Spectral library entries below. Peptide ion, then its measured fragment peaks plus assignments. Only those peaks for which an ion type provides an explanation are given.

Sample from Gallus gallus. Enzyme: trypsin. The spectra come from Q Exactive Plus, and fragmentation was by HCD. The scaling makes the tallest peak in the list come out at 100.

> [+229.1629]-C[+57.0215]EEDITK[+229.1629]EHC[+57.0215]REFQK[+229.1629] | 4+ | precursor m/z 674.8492
[110.0712]=13 <imm. H>
[230.1698]=91 <whole tag>
[376.2738]=36 <y1>
[390.2015]=10 <b1>
[504.3336]=20 <y2>
[548.7916]=13 <y6++>
[572.3990]=9 <ITK[+229.1629] internal>
[617.3185]=39 <y7++>
[645.3596]=100 <y11+++>
[651.4031]=18 <y3>
[667.8553]=11 <b7++>
[670.3445]=20 <precursor-H2O++++>
[670.5936]=52 <precursor-NH3++++>
[670.8403]=59 <precursor-NH3++++ isotope>
[683.6992]=12 <y12+++>
[726.7061]=11 <y13+++>
[732.3746]=39 <b8++>
[763.3094]=80 <b4>
[876.3904]=10 <b5>
Assignment confidence: 0.99